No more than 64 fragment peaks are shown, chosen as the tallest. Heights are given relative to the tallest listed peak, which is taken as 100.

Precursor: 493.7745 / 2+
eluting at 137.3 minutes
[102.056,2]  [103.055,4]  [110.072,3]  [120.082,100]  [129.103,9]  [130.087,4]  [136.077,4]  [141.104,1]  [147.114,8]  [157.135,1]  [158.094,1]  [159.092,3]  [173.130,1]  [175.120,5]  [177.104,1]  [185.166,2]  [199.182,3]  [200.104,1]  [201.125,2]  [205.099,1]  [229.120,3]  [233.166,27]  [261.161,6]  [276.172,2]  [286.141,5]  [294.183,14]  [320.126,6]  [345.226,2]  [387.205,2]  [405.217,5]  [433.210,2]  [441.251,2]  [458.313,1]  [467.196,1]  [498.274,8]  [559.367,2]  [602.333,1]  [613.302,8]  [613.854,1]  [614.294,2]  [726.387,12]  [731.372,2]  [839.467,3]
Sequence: FLIDGFFK (near certain)
Modified residues: none; Theoretical neutral mass: 985.5273 Da; Precursor error: +7.2 ppm; Protein: Acyl-coenzyme A oxidase (POX1, A0A1D8PQ67); Order not shown by the fragments: none
Fragment matches:
- Imm-F, 120.082
- a2, 233.166
- y2, 294.183
- y6, 726.387
- y1-18, 129.103
- y5, 613.302
- y1, 147.114
- y4, 498.274
- internal DGF, 320.126
- b2, 261.161
- internal IDG, 286.141
- y1-17, 130.087
- y7, 839.467
- internal ID, 229.120
- internal IDGF, 433.210
- y2-18, 276.172
- internal ID-28, 201.125
- y3, 441.251
- internal GF-28, 177.104
- internal GF, 205.099
- internal DGFF, 467.196

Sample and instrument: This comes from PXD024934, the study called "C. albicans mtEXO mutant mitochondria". The sample analysed here came from Candida albicans. Experimental condition: material: isolated mitochondria; extract: FASP trypsin digest. Enzyme used for proteolysis: trypsin. Fragmentation was carried out by HCD, with LTQ Orbitrap Elite as the instrument.